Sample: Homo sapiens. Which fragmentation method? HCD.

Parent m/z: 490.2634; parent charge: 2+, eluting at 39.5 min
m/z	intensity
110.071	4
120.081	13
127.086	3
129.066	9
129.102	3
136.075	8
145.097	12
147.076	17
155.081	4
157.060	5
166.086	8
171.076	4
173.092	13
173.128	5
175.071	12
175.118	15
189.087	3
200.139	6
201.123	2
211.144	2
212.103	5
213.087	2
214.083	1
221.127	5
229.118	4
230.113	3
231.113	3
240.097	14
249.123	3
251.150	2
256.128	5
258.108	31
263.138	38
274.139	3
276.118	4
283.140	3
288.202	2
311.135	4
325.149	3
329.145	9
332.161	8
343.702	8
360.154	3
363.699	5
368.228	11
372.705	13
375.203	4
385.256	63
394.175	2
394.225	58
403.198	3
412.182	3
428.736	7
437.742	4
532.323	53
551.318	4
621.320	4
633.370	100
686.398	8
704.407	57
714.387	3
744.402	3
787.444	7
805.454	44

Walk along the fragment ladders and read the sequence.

The precursor's neutral mass is 978.512 Da, given m/z 490.2634 and charge 2+.

In the y series, reading runs from the C-terminus and begins at water plus a proton (19.018):
y1 175.118: +156.100 = R
y2 288.202: +113.084 = L/I
y3 385.256: +97.054 = P
y4 532.323: +147.067 = F
y5 633.370: +101.047 = T
y6 704.407: +71.037 = A
y7 805.454: +101.047 = T
Gap between the last y ion and the whole peptide (MH+): 174.07 = perhaps S + S

b series, read from the N-terminus, starting from a proton (1.007):
b2 175.071: +174.064 = perhaps S + S
b3 276.118: +101.047 = T

Result: [174.064 Da]TATFPLR, incomplete where a mass is shown. Read L as L or I.

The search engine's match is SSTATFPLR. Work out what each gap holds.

Gap 174.064 -> SS (174.064)
Total: 978.513 Da calculated, 978.512 Da from the precursor.

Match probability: 99%
Peak labels: immonium F = 120.081, internal TA-CO = 145.097, a_2 = 147.076, internal TA-H2O = 155.081, b_2-H2O = 157.060, internal ST-H2O = 171.076, internal TA = 173.092, b_2 = 175.071, y_1 = 175.118, internal ST = 189.087, internal PL = 211.144, internal TF-CO = 221.127, internal TF-H2O = 231.113, internal TF = 249.123, internal TAT-H2O = 256.128, b_3-H2O = 258.108, internal TAT = 274.139, b_3 = 276.118, y_2 = 288.202, b_4-H2O = 329.145, y_6-H2O^2 = 343.702, y_3-NH3 = 368.228, y_3 = 385.256, y_7-H2O^2 = 394.225, y_8-H2O^2 = 437.742, y_4 = 532.323, y_5 = 633.370, y_6-H2O = 686.398, y_6 = 704.407, y_7-H2O = 787.444, y_7 = 805.454